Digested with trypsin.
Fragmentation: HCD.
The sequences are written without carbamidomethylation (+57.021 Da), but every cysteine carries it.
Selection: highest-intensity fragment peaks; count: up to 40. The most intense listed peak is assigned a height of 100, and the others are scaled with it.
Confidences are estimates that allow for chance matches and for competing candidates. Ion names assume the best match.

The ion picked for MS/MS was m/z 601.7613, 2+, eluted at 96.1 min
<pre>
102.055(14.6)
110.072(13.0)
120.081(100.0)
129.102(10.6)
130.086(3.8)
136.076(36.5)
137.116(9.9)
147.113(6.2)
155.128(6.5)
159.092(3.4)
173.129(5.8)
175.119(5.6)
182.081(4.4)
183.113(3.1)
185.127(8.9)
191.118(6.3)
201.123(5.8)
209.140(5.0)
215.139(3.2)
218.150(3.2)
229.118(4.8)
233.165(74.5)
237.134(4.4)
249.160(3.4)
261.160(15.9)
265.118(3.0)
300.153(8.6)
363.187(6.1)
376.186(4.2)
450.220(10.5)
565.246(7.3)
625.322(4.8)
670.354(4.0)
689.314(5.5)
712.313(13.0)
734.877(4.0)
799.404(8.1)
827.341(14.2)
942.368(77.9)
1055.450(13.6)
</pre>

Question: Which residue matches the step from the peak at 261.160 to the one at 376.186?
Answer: Difference 115.026, in line with aspartate (D) (residue mass 115.027).

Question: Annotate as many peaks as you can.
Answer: F immonium = 120.081 | y8 = 942.368 | a2 = 233.165 | b2 = 261.160 | E immonium = 102.055 | y7 = 827.341 | y9 = 1055.450 | y6 = 712.313 | y1-H2O = 129.102 | y4 = 450.220 | y5 = 565.246 | y1 = 147.113 | y3 = 363.187 | int. LD-CO = 201.123 | int. LD = 229.118 | b3 = 376.186 | y1-NH3 = 130.086

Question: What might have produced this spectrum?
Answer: FLDN[Deamidated]FDSSEK
Chance of being right: 0.99

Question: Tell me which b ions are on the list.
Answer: b2 and b3.